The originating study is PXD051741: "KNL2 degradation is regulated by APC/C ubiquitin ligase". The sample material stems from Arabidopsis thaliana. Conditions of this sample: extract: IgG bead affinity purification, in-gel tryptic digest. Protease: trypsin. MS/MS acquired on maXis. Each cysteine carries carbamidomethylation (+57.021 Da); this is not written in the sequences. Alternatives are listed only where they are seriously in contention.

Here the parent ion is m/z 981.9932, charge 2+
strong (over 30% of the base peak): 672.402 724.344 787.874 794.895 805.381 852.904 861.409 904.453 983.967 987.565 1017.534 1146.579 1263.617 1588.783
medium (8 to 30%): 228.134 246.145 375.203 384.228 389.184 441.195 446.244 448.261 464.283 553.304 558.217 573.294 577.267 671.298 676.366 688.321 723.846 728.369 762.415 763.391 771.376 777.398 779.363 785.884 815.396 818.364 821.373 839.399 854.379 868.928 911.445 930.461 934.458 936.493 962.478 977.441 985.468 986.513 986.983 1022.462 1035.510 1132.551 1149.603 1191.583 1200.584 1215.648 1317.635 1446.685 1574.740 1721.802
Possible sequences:
1. INFPEVDLTGNSPDGFLK 99%
PTMs: none
Elemental formula: C89H135N21O29
Order not fixed by the main ion series: I1-N2, P4-V6, G10-N11, P13-D14, G15-K18
Ion assignments:
- y4, 464.283
- y6, 676.366
- y7, 763.391
- y9, 934.458
- y10, 1035.510
- y12, 1263.617
- y15, 1588.783
- y15++, 794.895
- b2, 228.134
- b3, 375.203
- b7, 815.396
- b11, 1200.584
- y15-H2O++, 785.884
- b8-NH3, 911.445
- internal PEVD, 441.195